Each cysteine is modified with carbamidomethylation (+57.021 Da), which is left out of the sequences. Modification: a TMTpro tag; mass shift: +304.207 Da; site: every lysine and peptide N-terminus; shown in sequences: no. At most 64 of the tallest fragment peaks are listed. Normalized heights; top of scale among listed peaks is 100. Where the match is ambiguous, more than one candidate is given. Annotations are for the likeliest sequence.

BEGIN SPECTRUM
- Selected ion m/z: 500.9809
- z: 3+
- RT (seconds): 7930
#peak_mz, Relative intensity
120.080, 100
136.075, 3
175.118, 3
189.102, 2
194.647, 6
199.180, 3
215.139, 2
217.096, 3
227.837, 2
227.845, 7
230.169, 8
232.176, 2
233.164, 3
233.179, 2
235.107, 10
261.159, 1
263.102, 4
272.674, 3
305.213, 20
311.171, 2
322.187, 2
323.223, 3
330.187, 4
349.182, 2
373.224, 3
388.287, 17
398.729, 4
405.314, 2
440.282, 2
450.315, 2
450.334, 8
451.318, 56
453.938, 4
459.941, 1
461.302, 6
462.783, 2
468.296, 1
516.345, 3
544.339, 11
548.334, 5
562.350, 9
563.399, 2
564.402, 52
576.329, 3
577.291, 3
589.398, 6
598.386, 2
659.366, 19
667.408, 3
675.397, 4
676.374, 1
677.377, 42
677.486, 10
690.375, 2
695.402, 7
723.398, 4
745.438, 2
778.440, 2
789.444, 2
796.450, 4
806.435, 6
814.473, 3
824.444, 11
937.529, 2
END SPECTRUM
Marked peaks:
| m/z | ion |
|---|---|
| 120.08 | imm(F) |
| 233.16 | int. FI-CO |
| 235.11 | int. DF-CO |
| 261.16 | int. FI |
| 263.10 | int. DF |
| 305.21 | intact tag |
| 451.32 | y1 |
| 544.34 | b3-H2O |
| 562.35 | b3 |
| 564.40 | y2 |
| 659.37 | b4-H2O |
| 677.38 | b4 |
| 677.49 | y3 |
| 796.45 | a5 |
| 806.44 | b5-H2O |
| 824.44 | b5 |
| 937.53 | b6 |
First choice: SIGDFILK
Conf.: 0.45
Also possible: SIGDIFLK, probability 0.30; other, probability 0.25
Neutral mass: 1499.921 Da

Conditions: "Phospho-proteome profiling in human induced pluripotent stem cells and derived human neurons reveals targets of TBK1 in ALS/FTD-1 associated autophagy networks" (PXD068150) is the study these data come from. The sample was sourced from Homo sapiens. The study identifies TBK1 phosphorylation targets linked to ALS/FTD by comparing isogenic induced pluripotent stem cell lines with different TBK1 genotypes, both as proliferating stem cells and as induced excitatory neurons. Samples were multiplexed with TMTpro 18-plex labels and analysed by phosphoproteomics normalised to protein abundance. Protease: trypsin. Precursor fragmentation: HCD.